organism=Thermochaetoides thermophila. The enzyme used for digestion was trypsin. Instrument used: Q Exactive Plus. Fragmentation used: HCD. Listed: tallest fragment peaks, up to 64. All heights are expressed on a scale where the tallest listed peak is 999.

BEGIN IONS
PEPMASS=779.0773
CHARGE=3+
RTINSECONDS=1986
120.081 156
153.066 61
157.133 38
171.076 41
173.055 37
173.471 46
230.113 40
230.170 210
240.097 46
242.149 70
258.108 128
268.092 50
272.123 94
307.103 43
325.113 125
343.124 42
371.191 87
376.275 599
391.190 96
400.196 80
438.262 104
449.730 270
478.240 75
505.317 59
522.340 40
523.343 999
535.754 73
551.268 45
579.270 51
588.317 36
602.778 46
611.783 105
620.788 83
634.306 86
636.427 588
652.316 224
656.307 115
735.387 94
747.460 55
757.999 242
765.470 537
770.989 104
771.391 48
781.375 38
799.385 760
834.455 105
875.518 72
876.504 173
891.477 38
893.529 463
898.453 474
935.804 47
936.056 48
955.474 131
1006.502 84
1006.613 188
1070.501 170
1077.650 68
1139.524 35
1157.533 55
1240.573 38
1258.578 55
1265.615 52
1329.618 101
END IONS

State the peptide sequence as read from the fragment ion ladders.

The precursor appears at m/z 779.0773 with charge 3+; its neutral mass is 2334.210 Da.

y ions: C-terminus first, starting mass water plus a proton (19.018):
y1 376.275: +357.257 = K(+229.16)
y2 523.343: +147.068 = F
y3 636.427: +113.084 = L/I
y4 765.470: +129.043 = E
y5 893.529: +128.059 = Q
y6 1006.613: +113.084 = L/I
y7 1077.650: +71.037 = A
From the final y ion to the full peptide (MH+): 1257.57 = residues not identified by this step

In the b series, reading runs from the N-terminus and begins at a proton (1.007):
b(n) 551.268: +550.261 = residues not identified by this step
b(n) 652.316: +101.048 = T
b(n) 799.385: +147.069 = F
b(n) 898.453: +99.068 = V
b(n) 955.474: +57.021 = G
b(n) 1070.501: +115.027 = perhaps D
b(n) 1157.533: +87.032 = S
b(n) 1258.578: +101.045 = T
b(n) 1329.618: +71.040 = A

Partial sequence: [550.261]TFVG[115.027]STALQELFK[TMT6plex]. Each L may be isoleucine.

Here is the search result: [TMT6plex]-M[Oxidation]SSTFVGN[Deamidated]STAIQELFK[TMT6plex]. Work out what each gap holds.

Gap 550.261 -> [TMT6plex]-M[Oxidation]SS (550.262)
Gap 115.027 -> N[Deamidated] (115.027)
Peptide mass: 2334.218 Da (calculated).

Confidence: 0.99
What each peak is: [(120.08, "imm. F"), (173.06, "internal-GN[Deamidated]"), (230.11, "internal-QE-28"), (230.17, "cleaved tag"), (240.10, "internal-QE-18"), (242.15, "internal-IQ"), (258.11, "internal-QE"), (272.12, "internal-VGN[Deamidated]"), (371.19, "internal-IQE"), (376.28, "y1"), (438.26, "y5-18^2"), (523.34, "y2"), (551.27, "b3"), (588.32, "b4-64"), (634.31, "b4-18"), (636.43, "y3"), (652.32, "b4"), (735.39, "b5-64"), (747.46, "y4-18"), (765.47, "y4"), (771.39, "a5"), (781.38, "b5-18"), (799.39, "b5"), (834.46, "b6-64"), (875.52, "y5-18"), (876.50, "y5-17"), (891.48, "b7-64"), (893.53, "y5"), (898.45, "b6"), (955.47, "b7"), (1006.50, "b8-64"), (1006.61, "y6"), (1070.50, "b8"), (1077.65, "y7"), (1139.52, "b9-18"), (1157.53, "b9"), (1240.57, "b10-18"), (1258.58, "b10"), (1265.62, "b11-64"), (1329.62, "b11")]